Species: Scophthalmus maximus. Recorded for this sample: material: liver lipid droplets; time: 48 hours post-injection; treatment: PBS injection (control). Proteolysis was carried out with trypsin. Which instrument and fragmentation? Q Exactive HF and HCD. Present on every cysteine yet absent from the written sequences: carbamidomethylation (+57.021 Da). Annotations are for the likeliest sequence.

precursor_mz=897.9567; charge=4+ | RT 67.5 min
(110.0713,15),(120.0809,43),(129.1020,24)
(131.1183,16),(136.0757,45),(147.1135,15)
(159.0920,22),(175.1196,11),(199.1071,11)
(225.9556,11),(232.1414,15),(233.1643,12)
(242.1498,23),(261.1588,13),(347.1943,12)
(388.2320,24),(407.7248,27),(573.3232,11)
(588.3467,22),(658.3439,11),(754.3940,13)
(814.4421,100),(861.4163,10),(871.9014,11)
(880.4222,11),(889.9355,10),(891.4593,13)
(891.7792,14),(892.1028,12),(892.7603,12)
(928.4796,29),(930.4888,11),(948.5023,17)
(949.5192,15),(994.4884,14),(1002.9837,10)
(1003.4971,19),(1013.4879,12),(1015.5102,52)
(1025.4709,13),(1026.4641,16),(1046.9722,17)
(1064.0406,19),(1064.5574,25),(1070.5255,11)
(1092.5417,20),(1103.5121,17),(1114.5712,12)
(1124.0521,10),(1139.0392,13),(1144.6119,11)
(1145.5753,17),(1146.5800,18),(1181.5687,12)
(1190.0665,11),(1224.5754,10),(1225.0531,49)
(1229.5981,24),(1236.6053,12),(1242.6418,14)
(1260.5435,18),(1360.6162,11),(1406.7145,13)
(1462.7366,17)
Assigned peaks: 120.0809 immonium F, 136.0757 immonium Y, 175.1196 y1, 232.1414 y2, 233.1643 a2, 261.1588 b2, 388.2320 y4, 407.7248 y8++, 588.3467 y6, 814.4421 y8, 928.4796 y9, 994.4884 b18-NH3++, 1002.9837 b18++, 1015.5102 y10, 1064.0406 y20++, 1092.5417 y21++, 1114.5712 y11, 1124.0521 b20++, 1229.5981 y12, 1242.6418 b11, 1462.7366 b13
Candidate: LFTKPQNLNDAYGPPSNFLEIDVSNPETVGVGR
Chance of being right: 0.90
Could also be: none
Mods: none; Chemical formula: C160H246N42O52; Theoretical neutral mass: 3587.7896 Da; Error: +2.2 ppm; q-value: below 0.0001; Species: Scophthalmus maximus; Observed mass: 3587.798 Da